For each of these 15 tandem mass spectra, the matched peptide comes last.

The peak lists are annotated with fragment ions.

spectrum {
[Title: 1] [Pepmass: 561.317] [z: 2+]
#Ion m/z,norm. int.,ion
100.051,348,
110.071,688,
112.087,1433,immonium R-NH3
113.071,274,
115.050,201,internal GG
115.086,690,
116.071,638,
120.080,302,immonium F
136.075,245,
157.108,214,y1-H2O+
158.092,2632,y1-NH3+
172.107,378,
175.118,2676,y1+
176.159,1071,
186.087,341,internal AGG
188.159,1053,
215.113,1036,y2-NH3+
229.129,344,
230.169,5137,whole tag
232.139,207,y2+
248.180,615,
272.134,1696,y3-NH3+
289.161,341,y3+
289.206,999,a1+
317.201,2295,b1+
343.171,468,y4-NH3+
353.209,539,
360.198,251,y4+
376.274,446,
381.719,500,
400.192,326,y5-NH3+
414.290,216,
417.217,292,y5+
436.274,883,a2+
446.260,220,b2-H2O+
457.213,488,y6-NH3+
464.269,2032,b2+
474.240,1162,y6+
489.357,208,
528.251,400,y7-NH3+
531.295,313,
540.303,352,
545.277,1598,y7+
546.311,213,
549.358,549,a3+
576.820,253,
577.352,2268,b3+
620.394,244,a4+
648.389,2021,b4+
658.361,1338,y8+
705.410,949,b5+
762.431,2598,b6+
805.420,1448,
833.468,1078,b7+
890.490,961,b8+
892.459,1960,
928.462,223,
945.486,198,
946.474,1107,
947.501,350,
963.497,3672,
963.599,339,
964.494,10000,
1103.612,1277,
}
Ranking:
1. [TMT6plex]-SFLAGGAGGR - near certain, 99%
Intensity explained: 57%
Bond coverage: 9 of 9
Residues whose order the peaks leave open: none

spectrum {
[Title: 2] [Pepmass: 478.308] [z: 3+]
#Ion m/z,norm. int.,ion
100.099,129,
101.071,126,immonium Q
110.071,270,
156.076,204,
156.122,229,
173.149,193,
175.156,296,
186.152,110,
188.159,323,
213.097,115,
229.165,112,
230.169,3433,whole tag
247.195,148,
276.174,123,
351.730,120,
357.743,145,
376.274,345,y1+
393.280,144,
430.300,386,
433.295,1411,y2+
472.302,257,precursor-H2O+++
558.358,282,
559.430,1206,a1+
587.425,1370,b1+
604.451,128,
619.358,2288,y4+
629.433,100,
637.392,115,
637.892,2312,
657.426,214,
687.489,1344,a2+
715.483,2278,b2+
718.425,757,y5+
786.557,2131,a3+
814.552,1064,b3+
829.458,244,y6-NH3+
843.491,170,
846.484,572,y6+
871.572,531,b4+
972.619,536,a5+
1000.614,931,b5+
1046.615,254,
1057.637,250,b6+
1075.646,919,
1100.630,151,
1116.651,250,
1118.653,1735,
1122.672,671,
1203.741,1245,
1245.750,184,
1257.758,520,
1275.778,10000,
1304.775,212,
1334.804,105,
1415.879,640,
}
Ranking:
1. [TMT6plex]-K[TMT6plex]QVGEGK[TMT6plex] - near certain, 99%
Intensity explained: 48%
Bond coverage: 6 of 6
Residues whose order the peaks leave open: none

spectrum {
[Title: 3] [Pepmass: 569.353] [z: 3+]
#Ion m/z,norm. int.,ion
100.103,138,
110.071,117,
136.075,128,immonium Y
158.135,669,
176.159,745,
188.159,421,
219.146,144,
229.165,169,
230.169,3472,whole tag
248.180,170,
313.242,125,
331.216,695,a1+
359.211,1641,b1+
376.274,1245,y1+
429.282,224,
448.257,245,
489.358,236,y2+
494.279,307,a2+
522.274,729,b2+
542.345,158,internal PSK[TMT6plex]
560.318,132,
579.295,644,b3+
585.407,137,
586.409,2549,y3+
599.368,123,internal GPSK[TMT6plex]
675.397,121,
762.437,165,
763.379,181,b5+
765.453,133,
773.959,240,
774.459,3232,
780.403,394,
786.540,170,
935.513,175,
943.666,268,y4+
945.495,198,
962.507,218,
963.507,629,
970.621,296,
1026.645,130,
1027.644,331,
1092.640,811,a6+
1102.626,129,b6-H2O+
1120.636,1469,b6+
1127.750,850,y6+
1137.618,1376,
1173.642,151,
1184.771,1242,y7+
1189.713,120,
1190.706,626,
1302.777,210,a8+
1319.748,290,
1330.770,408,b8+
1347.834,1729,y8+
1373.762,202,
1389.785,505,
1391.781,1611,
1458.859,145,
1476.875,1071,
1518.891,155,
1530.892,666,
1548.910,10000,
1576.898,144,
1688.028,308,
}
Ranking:
1. [TMT6plex]-EYGPSK[TMT6plex]PLK[TMT6plex] - near certain, 99%
Intensity explained: 41%
Bond coverage: 7 of 8
Residues whose order the peaks leave open: P4-S5

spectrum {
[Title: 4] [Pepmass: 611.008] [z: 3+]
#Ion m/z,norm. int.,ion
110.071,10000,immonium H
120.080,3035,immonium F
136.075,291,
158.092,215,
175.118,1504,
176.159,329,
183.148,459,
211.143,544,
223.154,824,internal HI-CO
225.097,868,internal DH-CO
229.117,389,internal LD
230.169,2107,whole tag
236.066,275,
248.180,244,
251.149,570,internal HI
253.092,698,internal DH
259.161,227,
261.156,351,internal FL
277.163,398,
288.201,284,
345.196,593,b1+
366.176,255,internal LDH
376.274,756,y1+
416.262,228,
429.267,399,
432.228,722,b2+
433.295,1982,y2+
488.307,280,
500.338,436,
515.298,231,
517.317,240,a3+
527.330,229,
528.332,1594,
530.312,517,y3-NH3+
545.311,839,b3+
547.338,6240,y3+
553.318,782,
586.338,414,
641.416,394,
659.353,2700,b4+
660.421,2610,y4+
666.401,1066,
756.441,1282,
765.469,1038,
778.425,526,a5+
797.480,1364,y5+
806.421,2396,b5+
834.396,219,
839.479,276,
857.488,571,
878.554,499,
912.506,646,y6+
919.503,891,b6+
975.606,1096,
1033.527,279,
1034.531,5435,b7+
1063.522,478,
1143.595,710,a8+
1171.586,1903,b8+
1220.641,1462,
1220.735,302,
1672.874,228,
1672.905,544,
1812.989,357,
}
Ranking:
1. [TMT6plex]-DSINFLDHINGK[TMT6plex] - near certain, 99%
Intensity explained: 72%
Bond coverage: 11 of 11
Residues whose order the peaks leave open: none

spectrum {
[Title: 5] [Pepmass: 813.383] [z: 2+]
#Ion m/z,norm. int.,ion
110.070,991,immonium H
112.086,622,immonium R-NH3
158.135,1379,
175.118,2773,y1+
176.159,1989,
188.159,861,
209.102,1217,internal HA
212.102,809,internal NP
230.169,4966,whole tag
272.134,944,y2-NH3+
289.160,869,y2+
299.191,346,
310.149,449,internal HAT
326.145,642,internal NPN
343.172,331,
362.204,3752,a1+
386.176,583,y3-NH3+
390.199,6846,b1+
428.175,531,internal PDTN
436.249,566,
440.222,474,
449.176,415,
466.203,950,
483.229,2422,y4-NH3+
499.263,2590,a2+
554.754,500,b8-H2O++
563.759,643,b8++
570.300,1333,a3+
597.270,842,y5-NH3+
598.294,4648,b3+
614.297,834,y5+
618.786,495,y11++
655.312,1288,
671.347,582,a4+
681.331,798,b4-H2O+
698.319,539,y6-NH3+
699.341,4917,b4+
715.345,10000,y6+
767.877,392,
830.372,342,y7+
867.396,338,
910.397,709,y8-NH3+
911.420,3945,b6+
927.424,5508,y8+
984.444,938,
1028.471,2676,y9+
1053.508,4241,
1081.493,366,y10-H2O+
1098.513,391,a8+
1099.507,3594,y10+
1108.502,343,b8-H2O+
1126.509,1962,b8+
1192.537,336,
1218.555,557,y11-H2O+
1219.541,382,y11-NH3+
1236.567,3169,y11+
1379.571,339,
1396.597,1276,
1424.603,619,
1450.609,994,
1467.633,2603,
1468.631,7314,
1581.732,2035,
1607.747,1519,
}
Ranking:
1. [TMT6plex]-C[Carbamidomethyl]HATPDTNPNNR - near certain, 99%
Intensity explained: 72%
Bond coverage: 10 of 11
Residues whose order the peaks leave open: P9-N10

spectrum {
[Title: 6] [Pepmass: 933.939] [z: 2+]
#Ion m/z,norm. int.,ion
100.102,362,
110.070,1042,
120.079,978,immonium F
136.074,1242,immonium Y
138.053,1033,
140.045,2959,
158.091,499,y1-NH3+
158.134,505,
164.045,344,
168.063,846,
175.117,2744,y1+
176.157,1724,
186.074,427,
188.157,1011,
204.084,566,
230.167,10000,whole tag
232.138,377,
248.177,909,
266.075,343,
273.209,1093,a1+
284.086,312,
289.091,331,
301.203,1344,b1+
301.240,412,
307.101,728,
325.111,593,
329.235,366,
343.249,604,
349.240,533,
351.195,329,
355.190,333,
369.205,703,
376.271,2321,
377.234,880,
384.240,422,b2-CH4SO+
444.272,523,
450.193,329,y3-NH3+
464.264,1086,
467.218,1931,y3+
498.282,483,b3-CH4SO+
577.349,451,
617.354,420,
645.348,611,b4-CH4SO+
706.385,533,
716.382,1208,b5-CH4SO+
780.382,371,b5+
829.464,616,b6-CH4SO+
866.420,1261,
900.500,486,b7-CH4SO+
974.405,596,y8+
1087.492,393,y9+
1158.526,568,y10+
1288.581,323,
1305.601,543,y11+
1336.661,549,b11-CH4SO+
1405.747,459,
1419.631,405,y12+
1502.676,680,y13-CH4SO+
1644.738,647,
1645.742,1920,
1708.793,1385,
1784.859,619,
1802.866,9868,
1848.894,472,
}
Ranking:
1. [TMT6plex]-AM[Oxidation]NFAIASFSDYER - near certain, 99%
Intensity explained: 41%
Bond coverage: 8 of 13
Residues whose order the peaks leave open: A7-D11, Y12-E13

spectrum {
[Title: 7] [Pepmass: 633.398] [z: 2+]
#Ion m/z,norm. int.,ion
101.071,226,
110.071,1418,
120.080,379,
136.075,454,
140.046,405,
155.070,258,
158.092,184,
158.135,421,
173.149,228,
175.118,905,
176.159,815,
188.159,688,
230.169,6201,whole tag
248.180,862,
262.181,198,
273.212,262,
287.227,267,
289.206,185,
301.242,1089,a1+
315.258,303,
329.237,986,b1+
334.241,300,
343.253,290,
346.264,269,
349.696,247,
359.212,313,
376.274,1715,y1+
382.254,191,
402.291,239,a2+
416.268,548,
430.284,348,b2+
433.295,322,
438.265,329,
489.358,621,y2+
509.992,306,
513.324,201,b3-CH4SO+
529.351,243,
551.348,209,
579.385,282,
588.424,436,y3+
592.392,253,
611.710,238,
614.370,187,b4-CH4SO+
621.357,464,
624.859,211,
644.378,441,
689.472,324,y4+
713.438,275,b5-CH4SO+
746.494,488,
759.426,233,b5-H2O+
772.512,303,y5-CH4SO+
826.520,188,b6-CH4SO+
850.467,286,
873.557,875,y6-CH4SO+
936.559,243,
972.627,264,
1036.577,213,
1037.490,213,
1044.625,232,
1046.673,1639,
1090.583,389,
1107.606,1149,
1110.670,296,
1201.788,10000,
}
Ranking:
1. [TMT6plex]-VTM[Oxidation]TVLK[TMT6plex] - very likely, 90%
Intensity explained: 33%
Bond coverage: 6 of 6
Residues whose order the peaks leave open: none

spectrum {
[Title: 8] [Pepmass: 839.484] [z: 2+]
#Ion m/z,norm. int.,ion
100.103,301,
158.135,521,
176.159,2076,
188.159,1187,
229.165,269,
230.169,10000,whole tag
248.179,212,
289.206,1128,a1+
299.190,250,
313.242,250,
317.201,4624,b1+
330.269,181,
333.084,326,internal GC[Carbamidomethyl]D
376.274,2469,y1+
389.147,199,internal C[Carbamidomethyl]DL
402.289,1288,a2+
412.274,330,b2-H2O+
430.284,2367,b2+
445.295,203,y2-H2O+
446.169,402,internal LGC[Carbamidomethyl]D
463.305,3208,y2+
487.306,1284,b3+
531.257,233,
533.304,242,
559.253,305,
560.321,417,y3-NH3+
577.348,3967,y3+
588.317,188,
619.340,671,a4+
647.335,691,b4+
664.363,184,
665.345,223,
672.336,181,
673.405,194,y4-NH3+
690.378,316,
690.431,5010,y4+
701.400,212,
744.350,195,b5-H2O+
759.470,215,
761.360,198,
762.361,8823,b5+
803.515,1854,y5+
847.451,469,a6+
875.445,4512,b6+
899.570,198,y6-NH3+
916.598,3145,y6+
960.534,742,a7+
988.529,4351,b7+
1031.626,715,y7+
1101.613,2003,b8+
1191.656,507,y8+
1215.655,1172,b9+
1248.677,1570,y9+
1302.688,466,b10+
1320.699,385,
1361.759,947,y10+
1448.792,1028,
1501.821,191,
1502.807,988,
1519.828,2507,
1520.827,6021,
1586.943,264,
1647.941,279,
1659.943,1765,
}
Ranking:
1. [TMT6plex]-SLGC[Carbamidomethyl]DLILNSK[TMT6plex] - near certain, 99%
Intensity explained: 77%
Bond coverage: 10 of 10
Residues whose order the peaks leave open: none

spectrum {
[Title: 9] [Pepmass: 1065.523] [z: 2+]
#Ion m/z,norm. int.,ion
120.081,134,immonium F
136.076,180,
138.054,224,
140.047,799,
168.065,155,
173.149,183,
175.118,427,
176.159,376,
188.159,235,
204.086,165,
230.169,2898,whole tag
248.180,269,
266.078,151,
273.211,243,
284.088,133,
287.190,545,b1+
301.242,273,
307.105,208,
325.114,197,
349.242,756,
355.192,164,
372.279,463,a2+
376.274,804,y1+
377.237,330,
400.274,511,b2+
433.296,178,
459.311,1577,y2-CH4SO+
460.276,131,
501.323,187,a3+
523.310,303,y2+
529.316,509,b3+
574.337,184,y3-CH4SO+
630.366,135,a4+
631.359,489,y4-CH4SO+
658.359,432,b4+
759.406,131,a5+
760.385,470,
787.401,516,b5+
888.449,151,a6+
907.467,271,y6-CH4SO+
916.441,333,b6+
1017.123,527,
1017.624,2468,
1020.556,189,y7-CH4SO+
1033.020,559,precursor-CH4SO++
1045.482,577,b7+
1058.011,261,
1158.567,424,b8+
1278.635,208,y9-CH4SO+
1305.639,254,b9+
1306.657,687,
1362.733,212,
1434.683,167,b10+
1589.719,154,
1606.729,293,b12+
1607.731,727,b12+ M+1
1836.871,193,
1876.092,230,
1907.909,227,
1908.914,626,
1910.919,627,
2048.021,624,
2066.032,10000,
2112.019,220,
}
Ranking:
1. [TMT6plex]-GLEEEEELFEGDM[Oxidation]K[TMT6plex] isolated at M+1 - very likely, 90%
Intensity explained: 37%
Bond coverage: 12 of 13
Residues whose order the peaks leave open: G11-D12

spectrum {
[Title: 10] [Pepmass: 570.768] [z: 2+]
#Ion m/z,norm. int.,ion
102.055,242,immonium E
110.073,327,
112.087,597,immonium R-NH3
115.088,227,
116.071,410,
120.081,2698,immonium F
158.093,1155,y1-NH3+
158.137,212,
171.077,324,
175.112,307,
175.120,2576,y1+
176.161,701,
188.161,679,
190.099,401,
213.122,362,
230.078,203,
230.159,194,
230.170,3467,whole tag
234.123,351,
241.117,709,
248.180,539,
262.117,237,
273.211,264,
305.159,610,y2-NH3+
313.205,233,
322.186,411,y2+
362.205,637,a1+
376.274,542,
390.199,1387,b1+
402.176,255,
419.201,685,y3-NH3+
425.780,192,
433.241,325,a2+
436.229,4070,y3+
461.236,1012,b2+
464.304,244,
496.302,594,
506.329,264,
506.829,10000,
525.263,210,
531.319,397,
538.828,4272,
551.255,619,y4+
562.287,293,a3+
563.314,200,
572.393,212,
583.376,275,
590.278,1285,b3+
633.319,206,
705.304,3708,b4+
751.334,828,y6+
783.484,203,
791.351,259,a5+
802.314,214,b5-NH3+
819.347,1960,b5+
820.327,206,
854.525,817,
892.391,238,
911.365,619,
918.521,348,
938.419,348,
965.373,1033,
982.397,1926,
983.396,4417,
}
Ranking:
1. [TMT6plex]-C[Carbamidomethyl]AEDNFR - near certain, 99%
Intensity explained: 46%
Bond coverage: 6 of 6
Residues whose order the peaks leave open: none

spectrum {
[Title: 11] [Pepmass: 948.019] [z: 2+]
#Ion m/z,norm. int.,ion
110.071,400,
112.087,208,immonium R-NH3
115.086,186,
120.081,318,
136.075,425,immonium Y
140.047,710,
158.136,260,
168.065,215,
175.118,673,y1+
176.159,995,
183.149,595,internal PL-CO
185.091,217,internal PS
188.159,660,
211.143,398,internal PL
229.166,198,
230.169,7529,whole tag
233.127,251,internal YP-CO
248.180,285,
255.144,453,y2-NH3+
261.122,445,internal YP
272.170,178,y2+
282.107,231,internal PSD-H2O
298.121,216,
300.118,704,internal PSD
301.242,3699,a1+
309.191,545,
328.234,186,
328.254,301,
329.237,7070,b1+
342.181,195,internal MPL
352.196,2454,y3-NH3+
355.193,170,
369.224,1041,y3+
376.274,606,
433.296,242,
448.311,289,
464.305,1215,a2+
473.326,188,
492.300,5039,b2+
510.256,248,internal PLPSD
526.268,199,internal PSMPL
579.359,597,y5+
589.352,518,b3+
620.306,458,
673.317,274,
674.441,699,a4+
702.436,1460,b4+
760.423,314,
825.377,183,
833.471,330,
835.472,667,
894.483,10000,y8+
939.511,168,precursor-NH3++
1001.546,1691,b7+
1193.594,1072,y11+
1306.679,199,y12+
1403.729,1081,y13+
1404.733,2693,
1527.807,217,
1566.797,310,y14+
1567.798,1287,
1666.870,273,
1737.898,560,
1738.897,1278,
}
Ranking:
1. [TMT6plex]-VYPLPSDPSMPLPPR - near certain, 99%
Intensity explained: 77%
Bond coverage: 9 of 14
Residues whose order the peaks leave open: P5-D7, P8-M10, P11-L12

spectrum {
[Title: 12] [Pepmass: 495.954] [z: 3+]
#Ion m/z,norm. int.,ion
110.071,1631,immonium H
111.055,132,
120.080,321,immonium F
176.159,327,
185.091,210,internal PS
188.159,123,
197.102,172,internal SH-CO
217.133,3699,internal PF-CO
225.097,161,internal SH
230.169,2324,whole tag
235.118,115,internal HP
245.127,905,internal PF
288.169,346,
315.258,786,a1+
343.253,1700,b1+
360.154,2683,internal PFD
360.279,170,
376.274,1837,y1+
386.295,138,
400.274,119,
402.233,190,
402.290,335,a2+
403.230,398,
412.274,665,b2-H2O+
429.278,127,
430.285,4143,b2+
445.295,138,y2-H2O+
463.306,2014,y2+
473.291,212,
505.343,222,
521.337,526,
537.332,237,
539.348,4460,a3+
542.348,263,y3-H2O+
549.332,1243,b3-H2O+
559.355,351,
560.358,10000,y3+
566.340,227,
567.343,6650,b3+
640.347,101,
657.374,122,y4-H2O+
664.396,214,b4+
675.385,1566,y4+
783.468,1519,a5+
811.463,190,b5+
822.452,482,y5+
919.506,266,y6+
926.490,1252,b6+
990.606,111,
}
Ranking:
1. [TMT6plex]-ISHPFDPSK[TMT6plex] - near certain, 99%
Intensity explained: 93%
Bond coverage: 8 of 8
Residues whose order the peaks leave open: none

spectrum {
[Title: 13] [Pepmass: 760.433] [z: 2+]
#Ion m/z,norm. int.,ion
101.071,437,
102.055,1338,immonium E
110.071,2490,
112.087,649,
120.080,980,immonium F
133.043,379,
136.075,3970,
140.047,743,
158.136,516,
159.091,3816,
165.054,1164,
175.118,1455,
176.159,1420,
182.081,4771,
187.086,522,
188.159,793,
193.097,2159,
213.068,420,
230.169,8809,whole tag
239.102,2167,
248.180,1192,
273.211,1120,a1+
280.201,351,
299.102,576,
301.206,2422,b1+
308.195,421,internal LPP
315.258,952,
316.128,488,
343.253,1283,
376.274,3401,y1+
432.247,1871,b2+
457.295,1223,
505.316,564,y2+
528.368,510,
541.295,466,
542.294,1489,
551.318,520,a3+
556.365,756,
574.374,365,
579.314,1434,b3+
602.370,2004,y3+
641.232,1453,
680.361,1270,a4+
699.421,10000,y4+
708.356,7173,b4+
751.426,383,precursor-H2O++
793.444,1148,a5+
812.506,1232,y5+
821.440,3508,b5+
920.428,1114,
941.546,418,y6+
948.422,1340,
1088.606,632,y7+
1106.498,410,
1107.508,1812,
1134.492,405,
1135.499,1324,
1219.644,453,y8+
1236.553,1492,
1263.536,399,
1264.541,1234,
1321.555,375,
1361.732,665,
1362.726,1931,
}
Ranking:
1. [TMT6plex]-AMFELPPEK[TMT6plex] - near certain, 99%
Intensity explained: 50%
Bond coverage: 8 of 8
Residues whose order the peaks leave open: none

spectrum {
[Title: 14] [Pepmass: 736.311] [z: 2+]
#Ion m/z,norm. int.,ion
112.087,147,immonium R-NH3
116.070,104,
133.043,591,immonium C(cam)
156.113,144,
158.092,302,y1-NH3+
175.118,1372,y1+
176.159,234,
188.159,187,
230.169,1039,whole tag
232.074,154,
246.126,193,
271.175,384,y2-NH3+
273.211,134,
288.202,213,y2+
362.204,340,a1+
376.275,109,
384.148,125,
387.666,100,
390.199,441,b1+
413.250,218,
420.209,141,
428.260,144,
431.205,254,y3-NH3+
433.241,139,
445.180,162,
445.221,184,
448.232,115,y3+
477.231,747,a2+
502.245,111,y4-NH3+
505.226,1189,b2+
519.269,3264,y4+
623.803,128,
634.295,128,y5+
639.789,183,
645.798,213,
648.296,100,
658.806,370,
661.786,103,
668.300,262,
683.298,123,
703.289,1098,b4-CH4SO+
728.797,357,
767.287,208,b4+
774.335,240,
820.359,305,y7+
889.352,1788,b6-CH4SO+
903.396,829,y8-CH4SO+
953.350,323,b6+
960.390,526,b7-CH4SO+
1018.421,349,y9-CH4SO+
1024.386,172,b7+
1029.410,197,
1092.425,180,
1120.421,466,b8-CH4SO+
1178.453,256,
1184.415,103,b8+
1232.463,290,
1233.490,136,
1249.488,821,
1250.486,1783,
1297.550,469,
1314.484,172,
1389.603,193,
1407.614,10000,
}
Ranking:
1. [TMT6plex]-C[Carbamidomethyl]DM[Oxidation]DADAC[Carbamidomethyl]IR - near certain, 99%
Intensity explained: 47%
Bond coverage: 9 of 9
Residues whose order the peaks leave open: none

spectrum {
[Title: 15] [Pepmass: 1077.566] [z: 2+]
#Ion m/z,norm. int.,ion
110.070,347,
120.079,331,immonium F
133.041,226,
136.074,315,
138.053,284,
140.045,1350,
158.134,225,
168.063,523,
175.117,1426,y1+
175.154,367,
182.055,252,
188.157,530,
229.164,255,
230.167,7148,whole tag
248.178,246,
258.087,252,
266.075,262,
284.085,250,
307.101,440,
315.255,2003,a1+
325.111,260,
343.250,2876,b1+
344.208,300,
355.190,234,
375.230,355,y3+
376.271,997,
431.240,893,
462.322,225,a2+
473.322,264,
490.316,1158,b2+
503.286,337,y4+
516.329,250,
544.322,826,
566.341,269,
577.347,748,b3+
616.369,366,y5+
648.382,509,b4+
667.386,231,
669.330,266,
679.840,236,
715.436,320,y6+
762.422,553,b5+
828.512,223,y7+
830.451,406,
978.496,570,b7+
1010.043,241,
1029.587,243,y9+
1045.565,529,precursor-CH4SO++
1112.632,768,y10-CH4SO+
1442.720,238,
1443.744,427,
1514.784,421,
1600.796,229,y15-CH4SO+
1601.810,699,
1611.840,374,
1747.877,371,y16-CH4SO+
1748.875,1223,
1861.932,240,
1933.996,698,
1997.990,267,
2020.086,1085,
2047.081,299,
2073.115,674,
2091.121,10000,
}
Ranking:
1. [TMT6plex]-IFSANTDM[Oxidation]NSIVIQSIR - near certain, 99%
Intensity explained: 43%
Bond coverage: 13 of 16
Residues whose order the peaks leave open: T6-D7, N9-S10, S15-I16

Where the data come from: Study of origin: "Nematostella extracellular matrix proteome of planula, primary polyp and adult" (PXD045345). organism=Nematostella vectensis. The protease used was trypsin. Acquisition instrument: Q Exactive.